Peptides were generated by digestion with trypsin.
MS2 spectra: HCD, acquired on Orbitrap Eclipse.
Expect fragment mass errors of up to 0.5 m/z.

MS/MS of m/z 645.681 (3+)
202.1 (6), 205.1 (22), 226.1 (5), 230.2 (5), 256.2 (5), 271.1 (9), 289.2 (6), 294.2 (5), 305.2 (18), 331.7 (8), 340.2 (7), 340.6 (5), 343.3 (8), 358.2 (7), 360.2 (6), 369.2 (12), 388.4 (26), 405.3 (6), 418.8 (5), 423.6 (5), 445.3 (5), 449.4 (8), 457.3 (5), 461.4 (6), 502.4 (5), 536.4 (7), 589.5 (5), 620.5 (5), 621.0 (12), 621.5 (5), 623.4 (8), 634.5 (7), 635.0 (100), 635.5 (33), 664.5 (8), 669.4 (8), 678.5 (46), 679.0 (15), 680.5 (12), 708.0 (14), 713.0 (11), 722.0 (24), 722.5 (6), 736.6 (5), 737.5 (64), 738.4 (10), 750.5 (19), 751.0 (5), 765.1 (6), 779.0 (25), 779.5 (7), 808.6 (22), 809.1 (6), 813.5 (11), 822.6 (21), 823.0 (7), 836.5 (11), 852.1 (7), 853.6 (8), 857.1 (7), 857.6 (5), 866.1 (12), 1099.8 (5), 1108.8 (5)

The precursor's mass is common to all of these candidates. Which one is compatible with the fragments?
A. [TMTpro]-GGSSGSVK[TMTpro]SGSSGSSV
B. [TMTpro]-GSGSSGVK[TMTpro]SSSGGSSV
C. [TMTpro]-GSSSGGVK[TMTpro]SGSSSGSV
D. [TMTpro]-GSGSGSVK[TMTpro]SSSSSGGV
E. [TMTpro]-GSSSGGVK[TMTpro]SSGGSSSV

E - [TMTpro]-GSSSGGVK[TMTpro]SSGGSSSV. Ion matches (b and y): 10 for A, 12 for B, 12 for C, 10 for D and 15 for E.

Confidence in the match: 99%
Fragment matches: y2 = 205.1 | y9 = 1099.8 | b2 = 449.4 | b3 = 536.4 | b4 = 623.4 | b5 = 680.5 | b6 = 737.5 | b6++ = 369.2 | b7 = 836.5 | b8++ = 635.0 | b9++ = 678.5 | b10++ = 722.0 | b11++ = 750.5 | b13++ = 822.6 | b14++ = 866.1 | b9-H2O++ = 669.4 | b10-H2O++ = 713.0 | b13-H2O++ = 813.5 | a7 = 808.6 | b6 isotope = 738.4